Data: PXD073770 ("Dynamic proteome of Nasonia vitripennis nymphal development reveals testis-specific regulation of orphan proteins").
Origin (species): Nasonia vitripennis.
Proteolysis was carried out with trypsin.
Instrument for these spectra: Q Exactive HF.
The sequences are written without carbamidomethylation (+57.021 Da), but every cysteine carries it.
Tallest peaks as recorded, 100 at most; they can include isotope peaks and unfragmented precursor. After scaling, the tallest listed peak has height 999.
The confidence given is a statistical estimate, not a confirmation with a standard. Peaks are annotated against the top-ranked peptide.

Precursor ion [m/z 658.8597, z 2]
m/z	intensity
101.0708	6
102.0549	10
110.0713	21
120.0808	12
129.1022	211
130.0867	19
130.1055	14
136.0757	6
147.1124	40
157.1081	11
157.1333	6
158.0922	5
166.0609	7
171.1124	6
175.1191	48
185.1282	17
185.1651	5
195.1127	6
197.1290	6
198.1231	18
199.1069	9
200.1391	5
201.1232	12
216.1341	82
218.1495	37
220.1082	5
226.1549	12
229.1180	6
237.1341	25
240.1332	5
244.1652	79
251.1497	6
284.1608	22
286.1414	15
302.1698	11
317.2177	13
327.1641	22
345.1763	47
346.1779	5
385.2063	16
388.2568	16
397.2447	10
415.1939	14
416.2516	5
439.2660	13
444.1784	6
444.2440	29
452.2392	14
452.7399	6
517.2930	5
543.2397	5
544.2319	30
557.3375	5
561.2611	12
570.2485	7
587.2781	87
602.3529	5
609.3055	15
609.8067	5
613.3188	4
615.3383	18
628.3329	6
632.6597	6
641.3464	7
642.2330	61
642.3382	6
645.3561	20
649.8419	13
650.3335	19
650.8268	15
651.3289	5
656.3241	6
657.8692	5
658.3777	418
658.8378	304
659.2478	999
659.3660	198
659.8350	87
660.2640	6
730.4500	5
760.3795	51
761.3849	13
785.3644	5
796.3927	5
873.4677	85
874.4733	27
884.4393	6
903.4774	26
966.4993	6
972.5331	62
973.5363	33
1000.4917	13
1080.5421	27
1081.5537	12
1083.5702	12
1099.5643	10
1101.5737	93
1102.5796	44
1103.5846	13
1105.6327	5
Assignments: [(147.11, "y(1)+"), (218.15, "y(2)+"), (317.22, "y(3)+"), (388.26, "y(4)+"), (517.29, "y(5)+"), (645.36, "y(6)+"), (760.38, "y(7)+"), (873.47, "y(8)+"), (972.53, "y(9)+"), (1101.57, "y(10)+"), (615.34, "y(11)++"), (216.13, "b(2)+"), (345.18, "b(3)+"), (444.24, "b(4)+"), (1000.49, "b(9)+"), (1099.56, "b(10)+"), (129.10, "y(1)-H2O+"), (130.09, "y(1)-NH3+"), (200.14, "y(2)-H2O+"), (201.12, "y(2)-NH3+"), (628.33, "y(6)-NH3+"), (1083.57, "y(10)-H2O+"), (198.12, "b(2)-H2O+"), (199.11, "b(2)-NH3+"), (327.16, "b(3)-H2O+"), (416.25, "a(4)+"), (171.11, "internal AV"), (229.12, "internal EV"), (101.07, "imm Q"), (102.05, "imm E"), (130.11, "y(1)-H2O+ iso1"), (346.18, "b(3)+ iso1"), (761.38, "y(7)+ iso1"), (874.47, "y(8)+ iso1"), (973.54, "y(9)+ iso1"), (1102.58, "y(10)+ iso1"), (1103.58, "y(10)+ iso2")]
Sequence: SKEVLDQEAVAK
Confidence: secure
Runners-up: n/a
Mods: none | Theoretical neutral mass: 1315.6983 Da | Backbone bonds with an ion: 11 of 11 | Protein match: Small ribosomal subunit protein mS25 (100114094, A0A7M7G7C8) | Position in protein: 110-121 | Organism: Nasonia vitripennis | Residues the ladder does not order: none